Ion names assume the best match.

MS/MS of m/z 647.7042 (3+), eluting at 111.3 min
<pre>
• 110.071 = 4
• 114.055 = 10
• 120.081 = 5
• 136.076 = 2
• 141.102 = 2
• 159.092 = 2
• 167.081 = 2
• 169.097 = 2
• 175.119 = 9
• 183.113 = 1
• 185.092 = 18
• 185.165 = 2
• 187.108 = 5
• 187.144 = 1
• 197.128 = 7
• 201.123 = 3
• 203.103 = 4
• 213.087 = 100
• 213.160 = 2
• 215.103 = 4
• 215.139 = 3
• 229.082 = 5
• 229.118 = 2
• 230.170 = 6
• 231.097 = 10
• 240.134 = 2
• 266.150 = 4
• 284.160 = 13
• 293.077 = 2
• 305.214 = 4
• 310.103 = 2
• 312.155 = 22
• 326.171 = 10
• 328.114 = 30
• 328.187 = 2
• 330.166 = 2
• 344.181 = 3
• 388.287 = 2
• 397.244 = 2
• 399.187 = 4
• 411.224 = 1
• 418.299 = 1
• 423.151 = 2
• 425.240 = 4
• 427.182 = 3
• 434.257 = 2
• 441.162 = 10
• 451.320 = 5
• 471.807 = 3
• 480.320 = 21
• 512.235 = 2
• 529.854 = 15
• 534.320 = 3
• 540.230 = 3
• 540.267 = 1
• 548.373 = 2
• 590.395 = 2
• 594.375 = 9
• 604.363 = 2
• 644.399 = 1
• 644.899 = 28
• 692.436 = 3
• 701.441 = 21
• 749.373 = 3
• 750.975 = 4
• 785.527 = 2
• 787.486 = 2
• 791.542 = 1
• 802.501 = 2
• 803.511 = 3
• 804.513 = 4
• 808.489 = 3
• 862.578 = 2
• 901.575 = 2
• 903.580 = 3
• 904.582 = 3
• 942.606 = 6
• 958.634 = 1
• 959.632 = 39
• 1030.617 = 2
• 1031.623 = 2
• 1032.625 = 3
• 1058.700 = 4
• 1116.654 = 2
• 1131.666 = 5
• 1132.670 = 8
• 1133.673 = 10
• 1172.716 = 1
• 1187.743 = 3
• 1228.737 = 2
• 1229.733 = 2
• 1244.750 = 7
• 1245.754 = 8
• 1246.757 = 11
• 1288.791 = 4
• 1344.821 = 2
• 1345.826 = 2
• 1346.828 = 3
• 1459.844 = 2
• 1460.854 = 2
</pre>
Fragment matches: 175.119 -> y(1) +R, 791.542 -> y(4) +ALK(tmtpro), 862.578 -> y(5) +A, 959.632 -> y(6) +P, 480.320 -> y(6)^2, 1058.700 -> y(7) +V, 529.854 -> y(7)^2, 1187.743 -> y(8) +E, 594.375 -> y(8)^2, 1288.791 -> y(9) +T, 644.899 -> y(9)^2, 701.441 -> y(10)^2 +L, 750.975 -> y(11)^2 +V, 808.489 -> y(12)^2 +D, 114.055 -> b(1) +(ac)-A, 229.082 -> b(2) +D, 441.162 -> b(4) +PD, 540.230 -> b(5) +V, 590.395 -> y(2)-NH3, 942.606 -> y(6)-NH3, 471.807 -> y(6)-NH3^2, 692.436 -> y(10)-H2O^2, 423.151 -> b(4)-H2O, 512.235 -> a(5), 240.134 -> internal PAA, 312.155 -> internal PDV, 326.171 -> internal EVP, 328.114 -> internal DPD, 328.187 -> internal DVL, 330.166 -> internal TEV, 344.181 -> internal LTE, 425.240 -> internal PDVL, 427.182 -> internal DPDV, 305.214 -> whole tag
Proposed sequence: (ac)-ADPDVLTEVPAALK(tmtpro)R
Assignment confidence: 99%
Close rivals: nothing close
Modified residues: acetylation on the N-terminus and a TMTpro tag on K14
Bonds covered: 12 of 14
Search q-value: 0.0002
Organism: Homo sapiens
Measured neutral mass: 1940.091 Da

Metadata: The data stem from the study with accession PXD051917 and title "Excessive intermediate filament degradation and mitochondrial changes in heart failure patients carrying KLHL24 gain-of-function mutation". The sample under study is from Homo sapiens. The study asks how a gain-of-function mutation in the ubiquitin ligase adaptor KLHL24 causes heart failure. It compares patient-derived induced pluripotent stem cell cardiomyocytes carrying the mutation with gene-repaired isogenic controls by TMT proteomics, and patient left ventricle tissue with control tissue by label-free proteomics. The protease here was trypsin. Recorded with HCD fragmentation (instrument: Orbitrap Exploris 480).